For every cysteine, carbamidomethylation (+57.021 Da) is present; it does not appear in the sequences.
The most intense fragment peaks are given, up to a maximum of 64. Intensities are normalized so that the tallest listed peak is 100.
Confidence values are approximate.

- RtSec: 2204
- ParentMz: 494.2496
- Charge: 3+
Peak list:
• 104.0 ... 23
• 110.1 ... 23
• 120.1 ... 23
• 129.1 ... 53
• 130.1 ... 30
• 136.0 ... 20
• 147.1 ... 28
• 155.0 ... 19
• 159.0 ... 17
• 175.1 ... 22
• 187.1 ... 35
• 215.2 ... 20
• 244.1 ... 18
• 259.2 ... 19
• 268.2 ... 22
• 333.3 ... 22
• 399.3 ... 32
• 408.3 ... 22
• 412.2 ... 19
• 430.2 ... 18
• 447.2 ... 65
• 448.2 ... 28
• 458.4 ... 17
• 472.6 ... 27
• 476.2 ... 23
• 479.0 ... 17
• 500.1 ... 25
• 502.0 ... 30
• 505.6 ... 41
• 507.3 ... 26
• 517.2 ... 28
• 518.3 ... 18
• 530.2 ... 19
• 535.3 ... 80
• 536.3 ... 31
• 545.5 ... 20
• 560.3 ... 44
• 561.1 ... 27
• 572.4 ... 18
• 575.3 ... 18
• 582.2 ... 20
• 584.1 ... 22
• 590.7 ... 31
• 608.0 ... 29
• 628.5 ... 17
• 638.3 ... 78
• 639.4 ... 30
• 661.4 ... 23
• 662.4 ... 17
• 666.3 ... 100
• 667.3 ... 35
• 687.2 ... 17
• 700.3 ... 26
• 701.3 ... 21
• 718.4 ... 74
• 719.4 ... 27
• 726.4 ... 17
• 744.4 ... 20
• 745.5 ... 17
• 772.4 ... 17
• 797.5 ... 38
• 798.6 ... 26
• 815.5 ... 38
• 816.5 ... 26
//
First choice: QRYSMPGTLNSRA [near certain, 99%]
Mods: none; Molecular formula: C61H101N21O20S; Monoisotopic mass: 1479.7252 Da; Matched intensity: 38%; Bonds covered: 7 of 12; From protein: PDZ and LIM domain protein 2 (Pdlim2, Q8R1G6); Organism: Mus musculus
Assigned peaks: 104.0 -> immonium M; 136.0 -> immonium Y; 268.2 -> b4^2 or b2-NH3; 333.3 -> y3; 408.3 -> y8^2; 447.2 -> y4; 507.3 -> a4; 517.2 -> y10^2 or b4-H2O; 535.3 -> b4; 536.3 -> b4+i; 560.3 -> y5; 575.3 -> b10^2; 661.4 -> y6; 666.3 -> b5; 667.3 -> b5+i; 718.4 -> y7; 719.4 -> y7+i; 815.5 -> y8

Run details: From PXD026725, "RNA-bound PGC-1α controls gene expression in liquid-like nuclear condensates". Sample species: Mus musculus. Cleavage enzyme: trypsin. Fragment tolerance: 0.5 m/z.